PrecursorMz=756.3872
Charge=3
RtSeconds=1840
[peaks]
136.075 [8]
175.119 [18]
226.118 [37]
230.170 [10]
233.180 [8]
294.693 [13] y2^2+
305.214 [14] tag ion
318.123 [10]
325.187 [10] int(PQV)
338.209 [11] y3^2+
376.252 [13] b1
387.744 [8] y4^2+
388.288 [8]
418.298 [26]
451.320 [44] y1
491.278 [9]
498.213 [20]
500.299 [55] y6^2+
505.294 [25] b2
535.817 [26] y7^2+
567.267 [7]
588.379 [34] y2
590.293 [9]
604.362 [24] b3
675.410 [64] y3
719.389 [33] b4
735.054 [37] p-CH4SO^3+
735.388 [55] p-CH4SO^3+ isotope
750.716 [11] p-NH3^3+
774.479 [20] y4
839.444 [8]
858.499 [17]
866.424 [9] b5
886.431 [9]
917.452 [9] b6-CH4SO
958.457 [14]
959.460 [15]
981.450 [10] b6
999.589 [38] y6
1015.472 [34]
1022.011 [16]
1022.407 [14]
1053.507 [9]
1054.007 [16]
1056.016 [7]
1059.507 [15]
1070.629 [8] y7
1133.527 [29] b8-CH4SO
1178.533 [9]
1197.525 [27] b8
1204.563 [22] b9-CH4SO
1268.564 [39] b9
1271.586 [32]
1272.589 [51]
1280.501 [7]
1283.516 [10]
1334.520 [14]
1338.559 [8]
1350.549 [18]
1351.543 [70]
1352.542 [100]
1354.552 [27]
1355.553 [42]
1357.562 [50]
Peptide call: (+304.21)-AEVDM(+15.99)DTDAPQVSHK(+304.21) (almost certain, 99%)
Formula: C83[13C]14H157N21[15N]4O34S | Error: +0.0 ppm | Explained intensity: 47% | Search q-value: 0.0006 | Protein match: Cytoplasmic dynein 1 heavy chain 1 (Dync1h1, Q9JHU4) | Location: 932-946 | Protein's organism: Mus musculus | Residues whose order the peaks leave open: T7-D8, P10-Q11

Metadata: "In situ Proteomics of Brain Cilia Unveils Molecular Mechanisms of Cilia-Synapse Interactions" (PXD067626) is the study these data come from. The sample derives from Mus musculus. Sample details: extract: streptavidin-enriched biotinylated proteins; fraction: fraction 3. Enzymatic digestion was performed using trypsin. Which fragmentation method? HCD.